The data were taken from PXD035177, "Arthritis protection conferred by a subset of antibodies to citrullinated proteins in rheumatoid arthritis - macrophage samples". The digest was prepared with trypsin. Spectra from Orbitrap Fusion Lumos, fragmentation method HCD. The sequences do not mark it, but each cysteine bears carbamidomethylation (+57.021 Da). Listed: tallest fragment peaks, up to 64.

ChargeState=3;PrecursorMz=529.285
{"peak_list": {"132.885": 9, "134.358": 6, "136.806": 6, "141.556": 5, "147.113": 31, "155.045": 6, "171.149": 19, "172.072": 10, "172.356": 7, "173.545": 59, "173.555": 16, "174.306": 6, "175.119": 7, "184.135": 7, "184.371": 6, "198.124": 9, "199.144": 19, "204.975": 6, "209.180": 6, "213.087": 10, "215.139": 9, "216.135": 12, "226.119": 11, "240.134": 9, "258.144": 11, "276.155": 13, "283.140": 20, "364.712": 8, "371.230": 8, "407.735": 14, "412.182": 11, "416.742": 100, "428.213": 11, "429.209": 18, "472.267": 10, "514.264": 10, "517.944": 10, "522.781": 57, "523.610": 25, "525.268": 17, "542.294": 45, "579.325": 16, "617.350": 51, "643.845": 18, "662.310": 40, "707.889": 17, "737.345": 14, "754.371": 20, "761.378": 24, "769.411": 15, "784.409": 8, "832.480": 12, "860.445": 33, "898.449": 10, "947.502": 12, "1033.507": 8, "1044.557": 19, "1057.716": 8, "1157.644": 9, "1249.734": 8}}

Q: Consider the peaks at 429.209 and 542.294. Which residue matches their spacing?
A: The residue mass of leucine or isoleucine (L/I) is 113.084, which matches the gap of 113.085.

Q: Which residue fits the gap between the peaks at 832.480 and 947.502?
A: A difference of 115.022 is observed; it matches aspartate (D), residue mass 115.027.

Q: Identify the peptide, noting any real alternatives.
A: GNKELPDSKEVLEK (0.99)

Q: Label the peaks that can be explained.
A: 147.11 (y1); 276.16 (y2); 617.35 (y5); 832.48 (y7); 416.74 (y7(2+)); 947.50 (y8); 1044.56 (y9); 522.78 (y9(2+)); 1157.64 (y10); 579.33 (y10(2+)); 643.85 (y11(2+)); 707.89 (y12(2+)); 472.27 (y12(3+)); 172.07 (b2); 429.21 (b4); 542.29 (b5); 754.37 (b7); 258.14 (y2-18); 371.23 (y3-18); 364.71 (y6-17(2+)); 407.74 (y7-18(2+)); 514.26 (y9-17(2+)); 155.05 (b2-17); 283.14 (b3-17); 412.18 (b4-17); 525.27 (b5-17); 737.35 (b7-17); 523.61 (p-17(3+)); 198.12 (int SK-18); 213.09 (int PD); 216.14 (int SK); 428.21 (int PDSK)